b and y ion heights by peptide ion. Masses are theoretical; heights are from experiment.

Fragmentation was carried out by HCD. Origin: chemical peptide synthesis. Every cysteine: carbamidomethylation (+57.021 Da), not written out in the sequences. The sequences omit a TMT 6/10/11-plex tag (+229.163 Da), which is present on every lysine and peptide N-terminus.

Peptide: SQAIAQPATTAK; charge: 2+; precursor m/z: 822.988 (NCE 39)
1) 317.202   220 b1
2) 376.276   360 y1
3) 445.261   450 b2
4) 447.313   230 y2
5) 516.298   819 b3
6) 548.361   190 y3
7) 629.382   649 b4
8) 649.408   210 y4
9) 700.419   549 b5
10) 720.445   70 y5
11) 817.498   999 y6
12) 828.478   609 b6
13) 925.530   10 b7
14) 945.557   90 y7
15) 996.568   50 b8
16) 1016.594   200 y8
17) 1097.615   30 b9
18) 1129.678   60 y9
19) 1200.715   40 y10
20) 1328.774   20 y11

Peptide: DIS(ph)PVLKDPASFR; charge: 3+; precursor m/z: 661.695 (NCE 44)
1) 175.119   260 y1
2) 322.187   30 y2
3) 345.197   420 b1
4) 409.219   30 y3
5) 458.281   150 b2
6) 480.257   20 y4
7) 577.309   999 y5
8) 581.843   10 y8++
9) 679.903   20 y10++
10) 692.336   20 y6
11) 1162.678   10 y8

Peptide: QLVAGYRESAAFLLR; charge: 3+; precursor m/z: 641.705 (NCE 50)
1) 120.081   979 Imm-F
2) 175.119   999 y1
3) 288.203   90 y2
4) 358.229   839 b1
5) 401.287   60 y3
6) 471.313   679 b2
7) 509.306   30 b7++
8) 548.355   60 y4
9) 570.381   400 b3
10) 617.343   70 b9++
11) 619.393   50 y5
12) 641.418   200 b4
13) 652.862   40 b10++
14) 688.380   40 b11++
15) 690.430   40 y6
16) 698.440   210 b5
17) 777.462   100 y7
18) 861.503   50 b6
19) 906.504   60 y8

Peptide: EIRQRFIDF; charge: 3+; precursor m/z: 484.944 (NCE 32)
1) 166.086   457 y1
2) 281.113   257 y2
3) 314.703   143 b3++
4) 359.213   856 b1
5) 378.732   57 b4++
6) 456.782   114 b5++
7) 472.297   143 b2
8) 530.317   86 b6++
9) 547.809   999 y8++
10) 586.859   57 b7++
11) 644.372   86 b8++
12) 697.367   57 y5
13) 825.425   143 y6

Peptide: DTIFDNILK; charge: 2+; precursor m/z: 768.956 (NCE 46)
1) 345.197   979 b1
2) 376.276   589 y1
3) 446.245   999 b2
4) 489.360   340 y2
5) 559.329   430 b3
6) 602.444   70 y3
7) 706.397   140 b4
8) 716.487   120 y4
9) 821.424   669 b5
10) 831.514   40 y5
11) 935.467   290 b6
12) 978.582   30 y6
13) 1048.551   40 b7

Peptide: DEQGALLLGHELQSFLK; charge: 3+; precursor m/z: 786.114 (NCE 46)
1) 345.197   230 b1
2) 376.276   480 y1
3) 474.240   200 b2
4) 489.360   240 y2
5) 602.298   170 b3
6) 632.348   20 b10++
7) 636.428   120 y3
8) 659.320   490 b4
9) 696.870   30 b11++
10) 723.460   180 y4
11) 730.357   999 b5
12) 817.441   10 b13++
13) 843.441   739 b6
14) 851.519   60 y5
15) 956.525   310 b7
16) 964.603   50 y6
17) 1069.609   90 b8
18) 1093.646   20 y7
19) 1126.631   120 b9

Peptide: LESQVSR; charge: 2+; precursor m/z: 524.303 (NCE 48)
1) 175.119   999 y1
2) 262.151   130 y2
3) 343.254   300 b1
4) 361.219   70 y3
5) 472.297   490 b2
6) 489.278   50 y4
7) 559.329   430 b3
8) 687.387   509 b4
9) 705.353   120 y6
10) 786.456   40 b5

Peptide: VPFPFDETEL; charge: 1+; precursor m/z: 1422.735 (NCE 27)
1) 329.239   519 b1
2) 426.291   40 b2
3) 573.360   420 b3
4) 670.413   10 b4
5) 817.481   100 b5
6) 850.383   480 y7
7) 932.508   430 b6
8) 997.451   50 y8
9) 1061.551   130 b7
10) 1094.504   999 y9
11) 1162.598   80 b8
12) 1291.641   160 b9

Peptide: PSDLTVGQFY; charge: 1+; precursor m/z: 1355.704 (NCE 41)
1) 414.255   80 b2
2) 529.282   999 b3
3) 642.366   210 b4
4) 743.414   160 b5
5) 842.482   20 b6
6) 899.504   30 b7